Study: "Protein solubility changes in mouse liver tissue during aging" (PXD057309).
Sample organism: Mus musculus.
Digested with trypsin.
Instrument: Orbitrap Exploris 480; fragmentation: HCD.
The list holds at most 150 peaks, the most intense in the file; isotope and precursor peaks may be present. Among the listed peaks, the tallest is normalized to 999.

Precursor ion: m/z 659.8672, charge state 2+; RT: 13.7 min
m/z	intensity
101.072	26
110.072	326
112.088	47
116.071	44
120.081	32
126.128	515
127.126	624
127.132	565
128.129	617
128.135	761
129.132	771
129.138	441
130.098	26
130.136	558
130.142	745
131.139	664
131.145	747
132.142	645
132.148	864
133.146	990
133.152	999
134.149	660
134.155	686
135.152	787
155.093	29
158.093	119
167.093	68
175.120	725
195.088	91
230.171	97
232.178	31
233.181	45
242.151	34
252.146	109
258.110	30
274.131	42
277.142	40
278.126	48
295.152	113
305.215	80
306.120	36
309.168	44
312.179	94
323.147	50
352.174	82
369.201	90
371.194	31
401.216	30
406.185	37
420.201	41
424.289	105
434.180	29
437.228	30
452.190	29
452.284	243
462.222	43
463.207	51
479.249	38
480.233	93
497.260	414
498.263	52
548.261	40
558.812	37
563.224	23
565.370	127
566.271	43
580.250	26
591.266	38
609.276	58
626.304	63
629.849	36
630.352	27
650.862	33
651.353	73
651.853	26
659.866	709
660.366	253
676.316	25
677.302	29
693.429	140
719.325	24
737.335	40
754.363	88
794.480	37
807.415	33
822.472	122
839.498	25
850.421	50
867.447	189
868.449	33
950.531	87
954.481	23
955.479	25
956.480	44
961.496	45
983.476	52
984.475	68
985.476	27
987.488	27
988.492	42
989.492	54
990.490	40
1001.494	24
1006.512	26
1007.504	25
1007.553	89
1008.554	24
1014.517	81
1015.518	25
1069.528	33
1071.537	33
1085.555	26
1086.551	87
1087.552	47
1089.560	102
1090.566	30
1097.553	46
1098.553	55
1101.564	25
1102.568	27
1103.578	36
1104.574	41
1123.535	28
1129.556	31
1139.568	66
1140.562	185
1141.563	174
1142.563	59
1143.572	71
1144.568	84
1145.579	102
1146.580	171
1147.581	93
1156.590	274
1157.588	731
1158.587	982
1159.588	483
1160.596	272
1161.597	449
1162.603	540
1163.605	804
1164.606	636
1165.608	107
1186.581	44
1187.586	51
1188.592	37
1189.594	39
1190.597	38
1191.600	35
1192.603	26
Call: [+304.2071]-FLQEQGHR, firm
Mass error: +6.4 ppm; Intensity explained: 65%; Backbone bonds with an ion: 7 of 7; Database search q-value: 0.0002; Organism: Mus musculus; Measured neutral mass: 1317.720 Da; Order not shown by the fragments: none
Explained peaks:
175.120,y1
312.179,y2
369.201,y3
497.260,y4
626.304,y5
754.363,y6
867.447,y7
452.284,b1
565.370,b2
693.429,b3
822.472,b4
950.531,b5
1007.553,b6
158.093,y1-NH3
295.152,y2-NH3
352.174,y3-NH3
479.249,y4-H2O
480.233,y4-NH3
609.276,y5-NH3
737.335,y6-NH3
850.421,y7-NH3
424.289,a1
794.480,a4
650.862,parent-H2O^2
651.353,parent-NH3^2
659.866,parent^2
323.147,internal-QGH
371.194,internal-LQE
452.190,internal-EQGH
101.072,imm Q
110.072,imm H
112.088,imm R-NH3
120.081,imm F
305.215,tag ion
126.128,reporter
127.126,reporter
127.132,reporter
128.129,reporter
128.135,reporter
129.132,reporter
129.138,reporter
130.136,reporter
130.142,reporter
131.139,reporter
131.145,reporter
132.142,reporter
132.148,reporter
133.146,reporter
133.152,reporter
134.149,reporter
134.155,reporter
135.152,reporter
498.263,y4+i
651.853,parent-NH3^2+i
660.366,parent^2+i
868.449,y7+i
1008.554,b6+i